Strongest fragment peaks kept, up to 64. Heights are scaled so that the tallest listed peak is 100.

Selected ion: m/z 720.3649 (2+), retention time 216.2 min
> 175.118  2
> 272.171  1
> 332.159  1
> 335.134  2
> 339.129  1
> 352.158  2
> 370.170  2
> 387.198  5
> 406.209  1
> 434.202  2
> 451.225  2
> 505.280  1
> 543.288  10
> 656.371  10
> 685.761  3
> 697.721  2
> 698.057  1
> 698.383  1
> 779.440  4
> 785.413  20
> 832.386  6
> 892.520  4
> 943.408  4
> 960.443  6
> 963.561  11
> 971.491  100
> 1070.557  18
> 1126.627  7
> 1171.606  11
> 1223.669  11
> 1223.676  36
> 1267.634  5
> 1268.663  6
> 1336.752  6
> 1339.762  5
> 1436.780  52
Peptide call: NGPTVWEIGVPDR (99%)
Modifications: none
Molecular formula: C64H98N18O20
Calculated mass: 1438.7205 Da
Explained intensity: 52%
Cleavages seen: 9 of 12
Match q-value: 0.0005
Protein's organism: Physcomitrium patens
Order taken from the database: N1-G2, G9-V10, P11-D12
Ions assigned: 175.12 y1, 387.20 y3, 543.29 y5, 656.37 y6, 785.41 y7, 971.49 y8, 1070.56 y9, 1171.61 y10, 1268.66 y11, 370.17 b4, 352.16 b4-18, 451.23 b5-18

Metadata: The sample was obtained from Physcomitrium patens. Digested with trypsin. For these measurements the instrument was LTQ Orbitrap Velos.